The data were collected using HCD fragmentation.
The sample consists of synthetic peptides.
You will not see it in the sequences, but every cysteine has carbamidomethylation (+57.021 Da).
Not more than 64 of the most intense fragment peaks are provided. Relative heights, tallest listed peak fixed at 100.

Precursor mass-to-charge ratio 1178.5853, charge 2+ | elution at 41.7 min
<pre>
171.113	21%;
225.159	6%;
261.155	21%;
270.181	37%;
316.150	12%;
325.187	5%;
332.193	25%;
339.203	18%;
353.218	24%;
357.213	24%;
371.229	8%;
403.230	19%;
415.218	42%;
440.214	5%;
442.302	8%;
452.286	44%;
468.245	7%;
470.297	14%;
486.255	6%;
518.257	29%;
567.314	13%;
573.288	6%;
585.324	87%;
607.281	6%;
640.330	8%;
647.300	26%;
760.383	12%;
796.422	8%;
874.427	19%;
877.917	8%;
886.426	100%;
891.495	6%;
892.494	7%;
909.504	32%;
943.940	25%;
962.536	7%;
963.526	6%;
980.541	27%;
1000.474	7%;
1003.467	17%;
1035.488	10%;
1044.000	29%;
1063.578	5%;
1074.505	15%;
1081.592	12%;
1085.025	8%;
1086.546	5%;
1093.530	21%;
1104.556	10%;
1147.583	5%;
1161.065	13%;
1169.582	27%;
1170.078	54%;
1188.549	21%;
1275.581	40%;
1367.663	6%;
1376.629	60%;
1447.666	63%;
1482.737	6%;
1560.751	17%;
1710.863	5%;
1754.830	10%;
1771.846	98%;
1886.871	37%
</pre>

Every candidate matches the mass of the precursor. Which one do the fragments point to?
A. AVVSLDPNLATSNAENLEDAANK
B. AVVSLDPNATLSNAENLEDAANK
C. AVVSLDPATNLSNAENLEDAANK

Answer: A (AVVSLDPNLATSNAENLEDAANK). Compare the matched b and y ions: 31 for A, 27 for B and 25 for C.

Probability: 0.99
Fragment ions: 171.113 (b2), 261.155 (y2), 270.181 (b3), 316.150 (internal SLD), 325.187 (internal PNL), 332.193 (y3), 339.203 (b4-H2O), 357.213 (b4), 403.230 (y4), 415.218 (internal VSLD), 440.214 (internal LDPN), 442.302 (a5), 452.286 (b5-H2O), 470.297 (b5), 518.257 (y5), 567.314 (b6-H2O), 585.324 (b6), 647.300 (y6), 760.383 (y7), 796.422 (b8), 874.427 (y8), 877.917 (y17-NH3 2+), 886.426 (y17 2+), 891.495 (b9-H2O), 892.494 (b9-H2O iso1), 909.504 (b9), 943.940 (y18 2+), 962.536 (b10-H2O), 980.541 (b10), 1000.474 (y19 2+), 1003.467 (y9), 1035.488 (y20-NH3 2+), 1044.000 (y20 2+), 1063.578 (b11-H2O), 1074.505 (y10), 1081.592 (b11), 1085.025 (y21-NH3 2+), 1093.530 (y21 2+), 1169.582 (parent-H2O 2+), 1170.078 (parent-NH3 2+), 1188.549 (y11), 1275.581 (y12), 1376.629 (y13), 1447.666 (y14), 1482.737 (b15), 1560.751 (y15), 1754.830 (y17-NH3), 1771.846 (y17), 1886.871 (y18)